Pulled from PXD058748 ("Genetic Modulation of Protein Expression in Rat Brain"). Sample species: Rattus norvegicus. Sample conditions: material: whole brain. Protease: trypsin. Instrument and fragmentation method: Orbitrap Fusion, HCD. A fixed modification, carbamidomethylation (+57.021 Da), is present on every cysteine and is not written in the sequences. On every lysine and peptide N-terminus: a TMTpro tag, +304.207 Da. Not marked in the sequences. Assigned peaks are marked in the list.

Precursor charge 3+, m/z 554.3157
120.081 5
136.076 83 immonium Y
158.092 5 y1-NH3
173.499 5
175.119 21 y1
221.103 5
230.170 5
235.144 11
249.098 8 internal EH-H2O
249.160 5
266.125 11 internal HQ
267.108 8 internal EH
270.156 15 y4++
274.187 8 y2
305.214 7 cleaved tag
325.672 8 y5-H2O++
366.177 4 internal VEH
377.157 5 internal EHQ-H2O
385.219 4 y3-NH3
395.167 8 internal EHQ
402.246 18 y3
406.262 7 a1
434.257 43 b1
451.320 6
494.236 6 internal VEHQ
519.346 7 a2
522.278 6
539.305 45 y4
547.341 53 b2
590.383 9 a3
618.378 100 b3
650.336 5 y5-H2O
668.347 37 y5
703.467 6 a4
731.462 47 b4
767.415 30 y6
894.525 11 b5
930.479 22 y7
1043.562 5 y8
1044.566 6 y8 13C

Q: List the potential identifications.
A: ELALYVEHQVR
Reliability: 99%
Competing matches: nothing close

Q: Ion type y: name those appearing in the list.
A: y1, y2, y3, y4, y5, y6, y7 and y8.

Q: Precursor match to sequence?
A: The mass error is -1.0 ppm, as the calculated m/z is 554.3162.

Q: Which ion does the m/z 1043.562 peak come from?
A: m/z 1043.562 = y8; the last 8 residues (LYVEHQVR), charge 1+.

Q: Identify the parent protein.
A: Phospholipase ABHD3 (Abhd3, D4A3D4), residues 146 to 156.